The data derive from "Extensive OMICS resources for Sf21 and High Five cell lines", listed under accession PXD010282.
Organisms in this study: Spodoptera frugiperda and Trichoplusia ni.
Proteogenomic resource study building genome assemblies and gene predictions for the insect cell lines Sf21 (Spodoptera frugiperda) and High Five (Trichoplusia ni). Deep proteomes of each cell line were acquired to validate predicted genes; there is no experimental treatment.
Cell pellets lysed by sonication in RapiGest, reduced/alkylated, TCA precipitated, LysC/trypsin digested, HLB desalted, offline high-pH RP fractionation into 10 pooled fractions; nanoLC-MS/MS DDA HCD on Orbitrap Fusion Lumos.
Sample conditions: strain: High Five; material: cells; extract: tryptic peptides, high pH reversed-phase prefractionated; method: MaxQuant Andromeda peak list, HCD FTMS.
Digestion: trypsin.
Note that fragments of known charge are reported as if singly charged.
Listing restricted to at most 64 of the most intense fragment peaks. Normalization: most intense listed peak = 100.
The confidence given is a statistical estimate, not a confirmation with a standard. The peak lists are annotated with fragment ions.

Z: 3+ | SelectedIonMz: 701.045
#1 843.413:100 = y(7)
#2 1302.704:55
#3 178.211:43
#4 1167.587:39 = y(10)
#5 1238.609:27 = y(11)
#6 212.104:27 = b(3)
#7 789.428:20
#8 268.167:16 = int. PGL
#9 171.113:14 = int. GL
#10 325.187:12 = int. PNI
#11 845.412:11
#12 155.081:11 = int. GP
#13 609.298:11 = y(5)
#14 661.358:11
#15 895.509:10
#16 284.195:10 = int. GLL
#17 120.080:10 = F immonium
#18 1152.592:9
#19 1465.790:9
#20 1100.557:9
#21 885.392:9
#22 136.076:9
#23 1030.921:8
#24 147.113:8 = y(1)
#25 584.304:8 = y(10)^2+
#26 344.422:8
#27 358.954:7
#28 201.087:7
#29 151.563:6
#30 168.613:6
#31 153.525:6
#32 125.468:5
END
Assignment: GGPTPGLLGIAPNIPHSFNNK
Assignment confidence: 0.90
Share of listed intensity explained: 54%
Bond coverage: 6 of 20
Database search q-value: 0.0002
Taxon: Trichoplusia ni
Observed mass: 2100.113 Da